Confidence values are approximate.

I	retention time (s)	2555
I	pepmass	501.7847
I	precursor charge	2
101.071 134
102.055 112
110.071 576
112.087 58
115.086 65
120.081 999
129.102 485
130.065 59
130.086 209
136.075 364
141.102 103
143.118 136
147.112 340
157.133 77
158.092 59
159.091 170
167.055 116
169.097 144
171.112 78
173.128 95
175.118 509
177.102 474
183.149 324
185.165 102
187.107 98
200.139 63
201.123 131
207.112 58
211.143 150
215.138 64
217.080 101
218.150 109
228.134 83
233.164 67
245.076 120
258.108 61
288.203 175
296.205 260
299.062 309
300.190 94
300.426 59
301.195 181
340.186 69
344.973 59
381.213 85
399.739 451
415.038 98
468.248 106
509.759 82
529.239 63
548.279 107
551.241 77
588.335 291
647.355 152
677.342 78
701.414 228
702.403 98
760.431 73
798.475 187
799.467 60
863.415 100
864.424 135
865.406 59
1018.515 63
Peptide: GFPIEQLAK 0.99
Monoisotopic mass: 1001.5546 Da
Mass error: +0.3 ppm
Share of listed intensity explained: 41%
Bonds covered: 5 of 8
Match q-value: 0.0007
Assigned peaks: imm(Q) = 101.07, imm(E) = 102.06, imm(F) = 120.08, y1-H2O = 129.10, y1-NH3 = 130.09, y1 = 147.11, a2 = 177.10, y2-H2O = 200.14, y2-NH3 = 201.12, y2 = 218.15, PIE internal = 340.19, y7++ = 399.74, PIEQ internal = 468.25, y5 = 588.34, y6 = 701.41, y7 = 798.48

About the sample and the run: Digested with trypsin. Acquisition was done on Q Exactive HF.